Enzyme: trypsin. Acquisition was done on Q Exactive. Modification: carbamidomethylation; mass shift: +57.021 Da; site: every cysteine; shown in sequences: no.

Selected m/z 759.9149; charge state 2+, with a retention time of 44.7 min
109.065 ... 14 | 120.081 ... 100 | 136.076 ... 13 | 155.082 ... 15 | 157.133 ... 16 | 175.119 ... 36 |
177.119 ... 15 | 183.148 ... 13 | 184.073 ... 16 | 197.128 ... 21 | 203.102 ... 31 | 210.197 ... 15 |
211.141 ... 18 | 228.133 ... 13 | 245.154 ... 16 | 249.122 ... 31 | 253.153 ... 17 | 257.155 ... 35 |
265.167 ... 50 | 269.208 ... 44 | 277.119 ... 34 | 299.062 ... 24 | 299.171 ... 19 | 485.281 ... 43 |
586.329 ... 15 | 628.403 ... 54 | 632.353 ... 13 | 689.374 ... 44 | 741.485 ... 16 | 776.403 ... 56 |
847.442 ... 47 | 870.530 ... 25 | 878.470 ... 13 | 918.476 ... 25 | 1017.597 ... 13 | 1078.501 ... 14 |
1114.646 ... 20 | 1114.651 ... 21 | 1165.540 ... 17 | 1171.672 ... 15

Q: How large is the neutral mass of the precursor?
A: 1517.815 Da, found by subtracting 1.00728 from the m/z and multiplying the difference by 2.

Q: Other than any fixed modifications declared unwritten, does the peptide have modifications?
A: No modification to report.

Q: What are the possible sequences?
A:
1. FEAGPFELPIASIK (0.99)

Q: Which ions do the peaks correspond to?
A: 120.081 is imm. F, 249.122 is a2, 277.119 is b2, 628.403 is y6, 741.485 is y7, 870.530 is y8, 1017.597 is y9, 1114.651 is y10, 1171.672 is y11

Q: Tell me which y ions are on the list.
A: y6, y7, y8, y9, y10 and y11.

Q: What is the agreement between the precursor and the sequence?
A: Expected m/z 759.9138; deviation +1.5 ppm.